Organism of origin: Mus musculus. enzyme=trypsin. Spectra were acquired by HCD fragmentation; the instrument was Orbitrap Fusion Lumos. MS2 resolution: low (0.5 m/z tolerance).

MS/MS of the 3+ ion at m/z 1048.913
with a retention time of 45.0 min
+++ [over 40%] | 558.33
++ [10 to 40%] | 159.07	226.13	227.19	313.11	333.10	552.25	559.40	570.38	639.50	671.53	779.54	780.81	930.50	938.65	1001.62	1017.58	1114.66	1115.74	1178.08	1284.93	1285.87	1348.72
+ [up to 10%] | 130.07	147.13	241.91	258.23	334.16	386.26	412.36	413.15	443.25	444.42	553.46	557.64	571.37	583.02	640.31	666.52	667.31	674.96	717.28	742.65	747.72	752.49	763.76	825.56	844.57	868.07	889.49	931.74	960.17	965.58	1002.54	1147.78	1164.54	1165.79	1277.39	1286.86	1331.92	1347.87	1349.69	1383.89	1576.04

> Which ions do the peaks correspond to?
| m/z | ion |
|---|---|
| 147.13 | y1 +K |
| 333.10 | y2 +W |
| 558.33 | y4 +PQ |
| 671.53 | y5 +L |
| 742.65 | y6 +A |
| 930.50 | y8 +ST |
| 1001.62 | y9 +A |
| 1114.66 | y10 +I |
| 1383.89 | y13 +VGI |
| 443.25 | b5 |
| 1017.58 | b10 |
| 1164.54 | b11 +F |
| 639.50 | b12^2 +L |
| 1348.72 | b13 +A |
| 674.96 | b13^2 |
| 1576.04 | b16 +LGG |
| 130.07 | y1-NH3 |
| 825.56 | y7-H2O |
| 1165.79 | y22-H2O^2 |
| 313.11 | b4-NH3 |
| 666.52 | b7-H2O |
| 779.54 | b16-H2O^2 or b8-H2O |
| 159.07 | immonium W |
| 559.40 | y4 M+1 |
| 1002.54 | y9 M+1 |
| 1115.74 | y10 M+1 |
| 1349.69 | b13 M+1 |

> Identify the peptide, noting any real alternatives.
ANSGLQLLGYFLALGGWVGIIASTALPQWK
Chance of being right: 98%
Also possible: none close